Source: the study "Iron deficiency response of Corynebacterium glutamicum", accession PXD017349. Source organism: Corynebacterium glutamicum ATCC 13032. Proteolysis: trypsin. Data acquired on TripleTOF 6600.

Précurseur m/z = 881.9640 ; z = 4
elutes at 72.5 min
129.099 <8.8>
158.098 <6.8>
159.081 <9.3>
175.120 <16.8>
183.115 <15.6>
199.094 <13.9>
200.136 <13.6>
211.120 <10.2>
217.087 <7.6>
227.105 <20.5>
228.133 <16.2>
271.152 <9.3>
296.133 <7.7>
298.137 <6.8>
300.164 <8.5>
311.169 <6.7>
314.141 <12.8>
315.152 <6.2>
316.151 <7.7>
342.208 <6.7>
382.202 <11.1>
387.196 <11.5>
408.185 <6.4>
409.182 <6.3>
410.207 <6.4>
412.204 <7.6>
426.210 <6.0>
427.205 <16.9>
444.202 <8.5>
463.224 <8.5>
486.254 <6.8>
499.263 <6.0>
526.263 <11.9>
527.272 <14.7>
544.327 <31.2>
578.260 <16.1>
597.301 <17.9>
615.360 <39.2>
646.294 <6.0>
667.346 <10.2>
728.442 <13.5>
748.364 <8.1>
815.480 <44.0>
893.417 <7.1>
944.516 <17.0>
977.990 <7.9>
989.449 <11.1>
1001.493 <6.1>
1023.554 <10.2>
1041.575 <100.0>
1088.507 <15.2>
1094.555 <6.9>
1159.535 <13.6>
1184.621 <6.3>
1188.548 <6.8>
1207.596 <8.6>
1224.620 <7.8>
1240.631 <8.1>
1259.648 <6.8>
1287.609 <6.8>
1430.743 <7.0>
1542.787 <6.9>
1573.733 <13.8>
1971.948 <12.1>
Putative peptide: QVSEVAAKPANEPHIDDVALVTGAAPESIAGAVAAR
Match probability: 0.90
Chemical formula: C152H250N44O52
Matched intensity: 49%
Cleavages seen: 11 of 35
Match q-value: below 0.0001
Taxon: Corynebacterium glutamicum
Neutral mass: 3523.827 Da
What each peak is:
129.099 <8.8> unassigned
158.098 <6.8> unassigned
159.081 <9.3> unassigned
175.120 <16.8> y1
183.115 <15.6> unassigned
199.094 <13.9> unassigned
200.136 <13.6> a2
211.120 <10.2> unassigned
217.087 <7.6> unassigned
227.105 <20.5> unassigned
228.133 <16.2> b2
271.152 <9.3> unassigned
296.133 <7.7> unassigned
298.137 <6.8> b3-NH3
300.164 <8.5> y3-NH3
311.169 <6.7> unassigned
314.141 <12.8> unassigned
315.152 <6.2> unassigned
316.151 <7.7> int. VSE
342.208 <6.7> unassigned
382.202 <11.1> unassigned
387.196 <11.5> unassigned
408.185 <6.4> unassigned
409.182 <6.3> unassigned
410.207 <6.4> unassigned
412.204 <7.6> unassigned
426.210 <6.0> unassigned
427.205 <16.9> unassigned
444.202 <8.5> b4
463.224 <8.5> unassigned
486.254 <6.8> unassigned
499.263 <6.0> unassigned
526.263 <11.9> unassigned
527.272 <14.7> unassigned
544.327 <31.2> y6
578.260 <16.1> int. PHIDD
597.301 <17.9> unassigned
615.360 <39.2> y7
646.294 <6.0> int. PANEPH
667.346 <10.2> b7-H2O
728.442 <13.5> y8
748.364 <8.1> unassigned
815.480 <44.0> y9
893.417 <7.1> unassigned
944.516 <17.0> y10
977.990 <7.9> b19-NH3^2
989.449 <11.1> unassigned
1001.493 <6.1> unassigned
1023.554 <10.2> y11-H2O
1041.575 <100.0> y11
1088.507 <15.2> unassigned
1094.555 <6.9> unassigned
1159.535 <13.6> unassigned
1184.621 <6.3> unassigned
1188.548 <6.8> unassigned
1207.596 <8.6> b12-NH3
1224.620 <7.8> b12
1240.631 <8.1> unassigned
1259.648 <6.8> unassigned
1287.609 <6.8> unassigned
1430.743 <7.0> unassigned
1542.787 <6.9> unassigned
1573.733 <13.8> unassigned
1971.948 <12.1> b19